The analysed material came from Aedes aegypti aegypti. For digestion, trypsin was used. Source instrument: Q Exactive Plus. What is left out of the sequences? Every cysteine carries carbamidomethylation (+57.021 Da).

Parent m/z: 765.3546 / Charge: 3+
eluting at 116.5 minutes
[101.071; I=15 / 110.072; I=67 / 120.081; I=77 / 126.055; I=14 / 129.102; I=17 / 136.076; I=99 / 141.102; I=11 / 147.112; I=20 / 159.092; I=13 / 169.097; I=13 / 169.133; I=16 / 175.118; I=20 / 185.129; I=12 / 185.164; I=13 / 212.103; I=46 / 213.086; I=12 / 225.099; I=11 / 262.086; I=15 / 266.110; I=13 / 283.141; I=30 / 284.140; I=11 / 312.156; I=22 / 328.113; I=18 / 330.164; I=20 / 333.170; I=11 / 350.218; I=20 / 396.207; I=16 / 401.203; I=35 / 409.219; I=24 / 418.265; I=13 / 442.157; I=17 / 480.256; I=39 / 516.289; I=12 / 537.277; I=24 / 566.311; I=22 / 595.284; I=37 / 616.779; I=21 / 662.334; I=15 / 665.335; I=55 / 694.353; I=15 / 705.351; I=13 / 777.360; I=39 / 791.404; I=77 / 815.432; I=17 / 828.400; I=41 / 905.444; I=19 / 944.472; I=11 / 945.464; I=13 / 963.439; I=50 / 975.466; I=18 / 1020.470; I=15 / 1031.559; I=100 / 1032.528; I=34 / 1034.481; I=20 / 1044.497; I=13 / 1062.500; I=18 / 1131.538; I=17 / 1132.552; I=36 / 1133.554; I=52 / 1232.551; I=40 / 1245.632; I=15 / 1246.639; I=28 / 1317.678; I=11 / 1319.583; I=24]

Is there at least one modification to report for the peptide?
Modifications to report: none.

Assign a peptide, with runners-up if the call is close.
#1 HSALQQYFSPDDNPVDAYAR	0.99

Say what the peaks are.
101.071 [immonium Q] | 110.072 [immonium H] | 120.081 [immonium F] | 136.076 [immonium Y] | 175.118 [y1] | 185.129 [internal-AL] | 212.103 [internal-NP] | 213.086 [internal-PD] | 225.099 [b2] | 312.156 [internal-PVD] | 328.113 [internal-PDD] | 333.170 [b6²⁺] | 396.207 [y7²⁺] | 409.219 [b4] | 442.157 [internal-PDDN] | 480.256 [y4] | 537.277 [b5] | 595.284 [y5] | 616.779 [y11²⁺] | 665.335 [b6] | 694.353 [y6] | 791.404 [y7] | 828.400 [b7] | 905.444 [y8] | 975.466 [b8] | 1020.470 [y9] | 1044.497 [b9-H2O] | 1062.500 [b9] | 1232.551 [y11] | 1319.583 [y12]